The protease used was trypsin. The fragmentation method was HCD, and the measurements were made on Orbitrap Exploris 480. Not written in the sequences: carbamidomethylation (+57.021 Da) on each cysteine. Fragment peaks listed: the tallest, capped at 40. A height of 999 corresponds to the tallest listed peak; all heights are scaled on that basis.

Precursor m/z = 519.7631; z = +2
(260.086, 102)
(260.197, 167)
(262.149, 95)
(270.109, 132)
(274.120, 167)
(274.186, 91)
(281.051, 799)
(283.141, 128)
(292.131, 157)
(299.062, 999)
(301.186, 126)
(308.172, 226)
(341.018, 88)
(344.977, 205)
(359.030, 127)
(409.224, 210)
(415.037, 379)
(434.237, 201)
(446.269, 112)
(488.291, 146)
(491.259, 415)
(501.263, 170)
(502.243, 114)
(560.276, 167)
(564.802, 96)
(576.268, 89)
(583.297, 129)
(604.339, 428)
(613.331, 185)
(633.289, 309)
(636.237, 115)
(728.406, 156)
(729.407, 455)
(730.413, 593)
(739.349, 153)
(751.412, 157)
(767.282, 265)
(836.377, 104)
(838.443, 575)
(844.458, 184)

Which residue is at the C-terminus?
Arginine (R)

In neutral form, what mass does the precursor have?
1037.512 Da = 2 × (m/z − 1.00728).

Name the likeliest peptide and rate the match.
AESFITTNR
Confidence: very strong, 99%

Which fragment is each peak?
270.109: b3-H2O
491.259: y4
604.339: y5
751.412: y6
838.443: y7